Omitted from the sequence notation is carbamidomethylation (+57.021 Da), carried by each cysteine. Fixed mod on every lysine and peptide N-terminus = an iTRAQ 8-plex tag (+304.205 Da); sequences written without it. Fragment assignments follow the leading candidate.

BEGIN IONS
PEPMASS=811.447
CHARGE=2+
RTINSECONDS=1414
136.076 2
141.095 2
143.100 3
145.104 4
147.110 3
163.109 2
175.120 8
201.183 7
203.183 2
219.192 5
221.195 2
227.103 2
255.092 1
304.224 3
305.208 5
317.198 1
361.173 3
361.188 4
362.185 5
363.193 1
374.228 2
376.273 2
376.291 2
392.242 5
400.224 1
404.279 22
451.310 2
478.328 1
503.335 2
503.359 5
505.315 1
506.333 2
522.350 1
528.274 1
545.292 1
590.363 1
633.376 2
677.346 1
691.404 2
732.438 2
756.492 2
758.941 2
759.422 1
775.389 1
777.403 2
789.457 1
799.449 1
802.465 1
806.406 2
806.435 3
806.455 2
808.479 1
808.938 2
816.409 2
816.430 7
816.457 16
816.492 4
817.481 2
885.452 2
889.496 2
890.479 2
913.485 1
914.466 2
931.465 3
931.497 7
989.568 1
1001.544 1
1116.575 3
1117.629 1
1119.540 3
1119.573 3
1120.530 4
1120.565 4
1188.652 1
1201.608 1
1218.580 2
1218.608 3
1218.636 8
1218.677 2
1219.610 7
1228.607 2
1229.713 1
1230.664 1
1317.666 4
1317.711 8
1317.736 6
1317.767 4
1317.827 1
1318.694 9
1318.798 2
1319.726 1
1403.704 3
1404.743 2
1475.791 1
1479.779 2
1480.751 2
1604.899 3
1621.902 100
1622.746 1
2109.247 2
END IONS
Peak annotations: 175.120 is y(1)+ +R, 545.292 is y(4)+ +QIE, 759.422 is y(6)+ +TL, 816.457 is y(7)+ +G, 931.497 is y(8)+ +N(+0.98), 1119.540 is y(10)+ +GM, 1218.608 is y(11)+ +V, 404.279 is b(1)+ +V, 503.359 is b(2)+ +V, 691.404 is b(4)+ +GM, 806.435 is b(5)+ +N(+0.98), 400.224 is y(3)-NH3+, 528.274 is y(4)-NH3+, 913.485 is y(8)-H2O+, 914.466 is y(8)-NH3+, 1201.608 is y(11)-NH3+, 376.291 is a(1)+
Putative peptide: VVGMN(+0.98)GTLQIER
Conf.: 99%
Modifications: deamidation on N5
Formula: C62[13C]7H120N19[15N]O22S
Calculated monoisotopic mass: 1620.8812 Da
Explained intensity: 20%
Cleavages seen: 7 of 11
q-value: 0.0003
Observed mass: 1620.879 Da

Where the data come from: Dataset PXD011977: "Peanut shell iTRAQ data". The sample originates from Arachis hypogaea. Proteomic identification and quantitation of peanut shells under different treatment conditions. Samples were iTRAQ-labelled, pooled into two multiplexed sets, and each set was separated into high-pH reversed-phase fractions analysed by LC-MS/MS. Sample details: run type: fraction series; material: shell; extract: high-pH reversed-phase peptide fraction; itraq channels: mixed treatment conditions. Proteins were cut into peptides with trypsin. Recorded on TripleTOF 5600.